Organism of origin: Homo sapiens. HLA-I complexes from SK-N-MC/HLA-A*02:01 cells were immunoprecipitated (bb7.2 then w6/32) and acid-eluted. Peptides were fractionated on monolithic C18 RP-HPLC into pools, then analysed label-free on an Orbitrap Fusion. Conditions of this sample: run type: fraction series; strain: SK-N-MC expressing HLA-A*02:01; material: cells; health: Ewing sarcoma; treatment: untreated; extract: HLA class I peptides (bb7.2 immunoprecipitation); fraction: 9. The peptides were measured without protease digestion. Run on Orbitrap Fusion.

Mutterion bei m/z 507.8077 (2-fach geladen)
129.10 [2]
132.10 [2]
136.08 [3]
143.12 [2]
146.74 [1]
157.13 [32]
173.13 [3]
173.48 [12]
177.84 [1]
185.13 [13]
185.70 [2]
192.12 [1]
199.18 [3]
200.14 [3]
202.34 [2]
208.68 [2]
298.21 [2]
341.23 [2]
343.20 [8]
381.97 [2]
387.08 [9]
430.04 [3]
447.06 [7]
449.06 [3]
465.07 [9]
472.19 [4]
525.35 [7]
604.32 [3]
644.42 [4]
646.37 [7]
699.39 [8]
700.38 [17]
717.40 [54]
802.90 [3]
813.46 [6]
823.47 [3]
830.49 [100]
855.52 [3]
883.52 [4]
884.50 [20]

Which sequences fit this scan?
ALLARFPNL, almost certain, 99%

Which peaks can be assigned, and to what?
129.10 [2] n/a
132.10 [2] y1
136.08 [3] n/a
143.12 [2] n/a
146.74 [1] n/a
157.13 [32] a2
173.13 [3] n/a
173.48 [12] n/a
177.84 [1] n/a
185.13 [13] b2
185.70 [2] n/a
192.12 [1] n/a
199.18 [3] n/a
200.14 [3] n/a
202.34 [2] n/a
208.68 [2] n/a
298.21 [2] b3
341.23 [2] int(LAR)
343.20 [8] y3
381.97 [2] n/a
387.08 [9] n/a
430.04 [3] n/a
447.06 [7] n/a
449.06 [3] n/a
465.07 [9] n/a
472.19 [4] n/a
525.35 [7] b5
604.32 [3] n/a
644.42 [4] n/a
646.37 [7] y5
699.39 [8] n/a
700.38 [17] y6-NH3
717.40 [54] y6
802.90 [3] n/a
813.46 [6] y7-NH3
823.47 [3] n/a
830.49 [100] y7
855.52 [3] a8
883.52 [4] b8
884.50 [20] n/a

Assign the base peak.
For m/z 830.49, the assignment is y7: the last 7 residues (LARFPNL), charge 1+.

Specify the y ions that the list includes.
y1, y3, y5, y6 and y7.